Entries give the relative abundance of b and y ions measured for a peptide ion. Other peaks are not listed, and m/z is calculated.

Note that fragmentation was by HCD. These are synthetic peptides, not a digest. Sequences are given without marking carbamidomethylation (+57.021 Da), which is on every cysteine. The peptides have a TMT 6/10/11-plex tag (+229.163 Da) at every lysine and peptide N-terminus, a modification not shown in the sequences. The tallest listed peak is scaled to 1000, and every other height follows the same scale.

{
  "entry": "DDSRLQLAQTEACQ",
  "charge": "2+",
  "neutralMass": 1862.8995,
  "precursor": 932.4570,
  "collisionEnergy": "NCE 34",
  "peak_list": [[147.076, 400, "y1"], [307.107, 610, "y2"], [345.197, 230, "b1"], [378.144, 60, "y3"], [460.224, 700, "b2"], [529.296, 150, "b7²⁺"], [564.814, 80, "b8²⁺"], [628.843, 530, "b9²⁺"], [679.367, 260, "b10²⁺"], [703.357, 120, "b4"], [743.889, 1000, "b11²⁺"], [779.407, 490, "b12²⁺"], [816.441, 50, "b5"], [859.422, 310, "b13²⁺"], [944.500, 140, "b6"], [1057.584, 110, "b7"], [1128.621, 110, "b8"], [1256.680, 120, "b9"], [1404.690, 330, "y12"], [1486.770, 200, "b11"], [1519.717, 100, "y13"], [1557.807, 70, "b12"]]
}

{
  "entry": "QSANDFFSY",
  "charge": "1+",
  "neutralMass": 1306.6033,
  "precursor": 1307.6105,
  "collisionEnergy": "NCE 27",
  "peak_list": [[358.229, 300, "b1"], [445.261, 160, "b2"], [516.298, 210, "b3"], [630.341, 160, "b4"], [745.368, 1000, "b5"], [892.436, 370, "b6"], [1039.505, 300, "b7"], [1126.537, 130, "b8"]]
}

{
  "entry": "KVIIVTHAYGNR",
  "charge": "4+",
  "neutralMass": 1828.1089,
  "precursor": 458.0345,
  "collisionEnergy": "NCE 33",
  "peak_list": [[175.119, 270, "y1"], [289.162, 10, "y2"], [294.218, 100, "b1²⁺"], [343.752, 100, "b2²⁺"], [346.183, 200, "y3"], [359.175, 200, "y6²⁺"], [400.294, 590, "b3²⁺"], [409.699, 50, "y7²⁺"], [417.285, 180, "b7³⁺"], [440.964, 100, "b8³⁺"], [456.836, 1000, "b4²⁺"], [459.233, 10, "y8²⁺"], [506.370, 900, "b5²⁺"], [509.247, 700, "y4"], [514.325, 10, "b10³⁺"], [552.340, 20, "b11³⁺"], [556.894, 990, "b6²⁺"], [580.284, 820, "y5"], [587.428, 10, "b1"], [625.423, 20, "b7²⁺"], [717.343, 110, "y6"], [799.581, 10, "b3"], [818.390, 50, "y7"], [912.665, 20, "b4"], [917.459, 10, "y8"], [1011.733, 10, "b5"]]
}

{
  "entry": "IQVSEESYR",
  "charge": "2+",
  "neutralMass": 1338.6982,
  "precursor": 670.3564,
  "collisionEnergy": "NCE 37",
  "peak_list": [[175.119, 1000, "y1"], [338.182, 120, "y2"], [343.254, 670, "b1"], [425.214, 540, "y3"], [471.313, 780, "b2"], [554.257, 420, "y4"], [570.381, 370, "b3"], [657.413, 330, "b4"], [683.299, 70, "y5"], [770.332, 310, "y6"], [786.456, 460, "b5"], [869.400, 250, "y7"], [915.498, 540, "b6"], [997.458, 710, "y8"], [1002.531, 380, "b7"]]
}

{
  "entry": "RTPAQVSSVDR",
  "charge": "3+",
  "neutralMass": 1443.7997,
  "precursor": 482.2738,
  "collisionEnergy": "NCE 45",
  "peak_list": [[175.119, 1000, "y1"], [193.639, 80, "b1²⁺"], [244.163, 30, "b2²⁺"], [290.146, 80, "y2"], [328.208, 70, "b4²⁺"], [386.271, 60, "b1"], [389.214, 70, "y3"], [392.237, 300, "b5²⁺"], [441.772, 80, "b6²⁺"], [476.246, 90, "y4"], [485.288, 110, "b7²⁺"], [487.319, 10, "b2"], [528.804, 40, "b8²⁺"], [563.278, 390, "y5"], [584.372, 20, "b3"], [635.851, 20, "b10²⁺"], [655.409, 110, "b4"], [662.347, 200, "y6"], [783.467, 100, "b5"], [790.405, 70, "y7"], [861.442, 60, "y8"], [958.495, 80, "y9"], [1059.543, 20, "y10"]]
}

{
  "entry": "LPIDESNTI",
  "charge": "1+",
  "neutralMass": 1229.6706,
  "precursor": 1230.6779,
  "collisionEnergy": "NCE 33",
  "peak_list": [[343.254, 1000, "b1"], [440.307, 110, "b2"], [553.391, 190, "b3"], [668.418, 700, "b4"], [797.461, 240, "b5"], [884.493, 130, "b6"], [888.431, 230, "y8"], [998.536, 170, "b7"], [1099.583, 70, "b8"]]
}

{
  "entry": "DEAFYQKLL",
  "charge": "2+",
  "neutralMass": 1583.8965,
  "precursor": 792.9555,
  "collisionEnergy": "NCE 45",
  "peak_list": [[345.197, 890, "b1"], [474.240, 1000, "b2"], [545.277, 940, "b3"], [602.444, 160, "y3"], [670.866, 70, "b7²⁺"], [692.345, 700, "b4"], [730.502, 70, "y4"], [855.409, 280, "b5"], [893.566, 60, "y5"], [983.467, 160, "b6"], [1040.634, 30, "y6"]]
}

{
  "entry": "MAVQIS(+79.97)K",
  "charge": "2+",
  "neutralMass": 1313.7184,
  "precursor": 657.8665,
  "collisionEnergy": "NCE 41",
  "peak_list": [[361.211, 820, "b1"], [376.276, 680, "y1"], [432.248, 1000, "b2"], [531.316, 720, "b3"], [659.375, 580, "b4"], [772.459, 90, "b5"]]
}

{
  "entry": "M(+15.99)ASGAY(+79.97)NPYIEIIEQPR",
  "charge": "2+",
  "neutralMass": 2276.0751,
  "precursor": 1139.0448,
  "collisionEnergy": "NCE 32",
  "peak_list": [[175.119, 220, "y1"], [272.172, 820, "y2"], [377.206, 630, "b1"], [400.230, 1000, "y3"], [448.243, 430, "b2"], [529.273, 500, "y4"], [535.275, 370, "b3"], [592.296, 140, "b4"], [642.357, 550, "y5"], [663.333, 200, "b5"], [755.441, 660, "y6"], [884.484, 690, "y7"], [906.363, 150, "b6"], [997.568, 420, "y8"], [1020.406, 500, "b7"], [1117.459, 60, "b8"], [1160.631, 100, "y9"], [1257.684, 920, "y10"], [1280.522, 130, "b9"], [1371.727, 270, "y11"], [1393.606, 110, "b10"], [1522.649, 100, "b11"], [1614.756, 120, "y12"], [1635.733, 80, "b12"], [1685.793, 120, "y13"], [1742.815, 280, "y14"], [1748.817, 80, "b13"], [1829.847, 230, "y15"], [1900.884, 180, "y16"]]
}

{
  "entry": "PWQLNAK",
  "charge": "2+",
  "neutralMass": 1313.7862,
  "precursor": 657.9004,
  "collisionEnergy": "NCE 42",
  "peak_list": [[327.223, 90, "b1"], [376.276, 790, "y1"], [447.313, 610, "y2"], [513.302, 630, "b2"], [561.356, 780, "y3"], [641.361, 1000, "b3"], [674.440, 600, "y4"], [754.445, 270, "b4"], [802.498, 260, "y5"], [868.488, 290, "b5"], [939.525, 110, "b6"], [988.578, 130, "y6"]]
}

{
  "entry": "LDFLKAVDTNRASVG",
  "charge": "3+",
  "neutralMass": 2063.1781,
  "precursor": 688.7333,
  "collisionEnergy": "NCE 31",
  "peak_list": [[458.281, 286, "b2"], [538.349, 143, "b5²⁺"], [623.402, 143, "b7²⁺"], [680.916, 1000, "b8²⁺"], [704.369, 571, "y7"], [803.959, 428, "y13²⁺"], [861.473, 143, "y14²⁺"]]
}